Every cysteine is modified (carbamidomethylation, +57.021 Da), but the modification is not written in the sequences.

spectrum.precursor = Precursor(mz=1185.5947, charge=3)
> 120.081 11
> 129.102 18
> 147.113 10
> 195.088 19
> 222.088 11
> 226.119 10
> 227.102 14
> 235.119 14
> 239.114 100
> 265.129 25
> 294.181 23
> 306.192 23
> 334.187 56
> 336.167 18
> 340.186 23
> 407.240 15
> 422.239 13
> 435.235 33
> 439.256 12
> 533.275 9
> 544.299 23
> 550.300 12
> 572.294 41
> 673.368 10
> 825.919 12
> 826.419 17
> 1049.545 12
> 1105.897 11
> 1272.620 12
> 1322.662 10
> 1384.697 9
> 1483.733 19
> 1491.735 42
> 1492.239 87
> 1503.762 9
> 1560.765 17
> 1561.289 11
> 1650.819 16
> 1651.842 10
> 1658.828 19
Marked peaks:
| m/z | ion |
|---|---|
| 147.11 | y1 +K |
| 294.18 | y2 +F |
| 422.24 | y3 +Q |
| 550.30 | y4 +Q |
| 1049.55 | y8 |
| 1650.82 | y13 |
| 825.92 | y13++ |
| 1272.62 | y21++ |
| 1491.74 | y25++ |
| 239.11 | b2 +TH |
| 336.17 | b3 +P |
| 435.24 | b4 +V |
| 572.29 | b5 +H |
| 129.10 | y1-H2O |
| 533.28 | y4-NH3 |
| 673.37 | y11-NH3++ |
| 1384.70 | b13-H2O |
| 1322.66 | b23-NH3++ |
| 407.24 | a4 |
| 544.30 | a5 |
| 227.10 | PE internal |
| 235.12 | HP internal |
| 334.19 | HPV internal |
| 340.19 | PEL internal |
| 439.26 | PELV internal |
| 120.08 | imm(F) |
| 826.42 | y13++ iso1 |
| 1492.24 | y25++ iso1 |
Peptide matches: {"THPVHPELVSGTFLCLDCQTVIRDVEQQFK with an M+1 precursor": "probable"}
Modifications: only the fixed ones | Elemental formula: C156H245N43O48S2 | Theoretical neutral mass: 3552.7494 Da | Protein match: DNA replication licensing factor MCM6 (MCM6, Q14566) | Location: 144-173 | Taxon: Homo sapiens | Measured neutral mass: 3553.762 Da (M+1 peak) | Residues the ladder does not order: T1-H2, P6-V9, S10-D17, C18-I22, R23-E26

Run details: Taxon: Homo sapiens. Experimental condition: clinical group: histologically normal; time: fetal; material: ovary; extract: basic reversed-phase peptide fractionation; method: basic reversed-phase fractionation, LTQ Orbitrap Elite; fraction: 01. Protein cleavage by trypsin. The method of fragmentation was HCD.